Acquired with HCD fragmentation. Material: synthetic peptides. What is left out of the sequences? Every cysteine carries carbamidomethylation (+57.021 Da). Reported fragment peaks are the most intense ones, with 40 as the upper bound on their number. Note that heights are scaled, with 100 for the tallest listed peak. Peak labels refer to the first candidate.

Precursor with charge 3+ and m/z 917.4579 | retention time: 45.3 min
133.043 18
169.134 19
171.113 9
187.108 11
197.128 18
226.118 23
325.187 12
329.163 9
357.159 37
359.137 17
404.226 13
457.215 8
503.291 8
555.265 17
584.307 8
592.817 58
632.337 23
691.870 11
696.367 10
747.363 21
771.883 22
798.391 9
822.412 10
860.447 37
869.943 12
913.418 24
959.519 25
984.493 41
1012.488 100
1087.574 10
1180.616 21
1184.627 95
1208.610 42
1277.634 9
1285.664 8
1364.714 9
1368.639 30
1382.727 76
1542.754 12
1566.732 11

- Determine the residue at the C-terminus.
  Arginine, symbol R.

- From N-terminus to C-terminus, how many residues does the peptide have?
  Number of residues: 24.

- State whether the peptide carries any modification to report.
  The answer is no.

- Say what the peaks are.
  404.23	y3 +TQR
503.29	y4 +V
632.34	y5 +E
747.36	y6 +D
860.45	y7 +L
959.52	y8 +V
1087.57	y9 +Q
1184.63	y10 +P
592.82	y10 2+
1285.66	y11 +T
1382.73	y12 +P
691.87	y12 2+
1542.75	y13 +C
771.88	y13 2+
869.94	y15 2+ +PV
696.37	b6
913.42	b8 +GC
457.22	b8 2+
1012.49	b9 +V
1208.61	b11 +PV
1368.64	b12 +C
1566.73	b14 +PT
584.31	y10-NH3 2+
1364.71	y12-H2O
226.12	b4-NH3 2+
187.11	a2
984.49	a9
1180.62	a11
169.13	VP-CO internal
197.13	VP internal
325.19	PQV internal
357.16	CVP internal
359.14	CPT internal
133.04	C(cam) immonium

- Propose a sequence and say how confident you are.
  DVPRVEGCVPVCPTPQVLDEVTQR (confident, 99%)

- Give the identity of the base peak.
  Identity of m/z 1012.488: b9 - the first 9 residues (DVPRVEGCV), charge 1+.

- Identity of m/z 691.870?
  The ion y12 2+ gives the peak at m/z 691.870; it corresponds to the last 12 residues (PTPQVLDEVTQR), charge 2+.